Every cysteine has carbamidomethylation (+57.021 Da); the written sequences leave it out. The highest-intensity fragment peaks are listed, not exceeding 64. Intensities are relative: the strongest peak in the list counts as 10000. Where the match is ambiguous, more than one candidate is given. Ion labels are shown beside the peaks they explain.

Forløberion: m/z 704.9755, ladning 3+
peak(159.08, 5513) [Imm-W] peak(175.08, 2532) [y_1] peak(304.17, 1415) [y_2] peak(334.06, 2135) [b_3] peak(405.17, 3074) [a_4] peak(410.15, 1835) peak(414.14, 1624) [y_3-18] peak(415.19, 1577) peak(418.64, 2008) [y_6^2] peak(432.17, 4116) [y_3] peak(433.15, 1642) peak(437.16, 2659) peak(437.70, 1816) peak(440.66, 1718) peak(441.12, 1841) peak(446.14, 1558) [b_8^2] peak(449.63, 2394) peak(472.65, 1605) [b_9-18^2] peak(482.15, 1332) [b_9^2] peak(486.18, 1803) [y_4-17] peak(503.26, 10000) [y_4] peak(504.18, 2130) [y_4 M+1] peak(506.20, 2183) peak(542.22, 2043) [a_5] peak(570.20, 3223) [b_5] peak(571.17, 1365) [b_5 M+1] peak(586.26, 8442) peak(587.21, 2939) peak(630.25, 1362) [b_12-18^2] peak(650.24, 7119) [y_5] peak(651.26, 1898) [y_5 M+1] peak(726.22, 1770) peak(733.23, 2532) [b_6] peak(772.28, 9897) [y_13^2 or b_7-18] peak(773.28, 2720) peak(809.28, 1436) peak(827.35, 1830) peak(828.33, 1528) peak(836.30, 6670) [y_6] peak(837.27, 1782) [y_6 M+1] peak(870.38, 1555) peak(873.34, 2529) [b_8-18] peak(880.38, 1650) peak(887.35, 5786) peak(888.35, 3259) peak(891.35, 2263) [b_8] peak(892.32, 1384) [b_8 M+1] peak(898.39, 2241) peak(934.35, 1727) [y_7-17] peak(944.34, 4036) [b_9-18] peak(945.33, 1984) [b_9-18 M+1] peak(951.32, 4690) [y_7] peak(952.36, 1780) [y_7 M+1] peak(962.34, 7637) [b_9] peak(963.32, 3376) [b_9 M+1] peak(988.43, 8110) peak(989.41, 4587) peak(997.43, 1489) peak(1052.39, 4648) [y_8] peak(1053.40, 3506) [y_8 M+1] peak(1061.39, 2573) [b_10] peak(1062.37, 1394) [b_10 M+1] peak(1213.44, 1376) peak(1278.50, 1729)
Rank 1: M(+15.99)GEVHYGTAVTDWM(+15.99)AQER (confidence 99%)
Chemical formula: C89H133N25O31S2 | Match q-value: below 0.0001 | Order not shown by the fragments: M1-E3, V4-H5, G7-T8

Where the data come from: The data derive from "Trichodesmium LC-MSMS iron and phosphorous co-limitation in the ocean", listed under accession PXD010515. The sample was obtained from Trichodesmium erythraeum IMS101. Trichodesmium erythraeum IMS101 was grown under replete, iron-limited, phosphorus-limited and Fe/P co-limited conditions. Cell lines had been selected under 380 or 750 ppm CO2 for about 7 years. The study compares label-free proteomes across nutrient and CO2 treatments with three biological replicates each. Experimental condition: strain: IMS101. Digestion was done with trypsin. Source instrument: Orbitrap Fusion. Expect fragment mass errors of up to 0.5 m/z.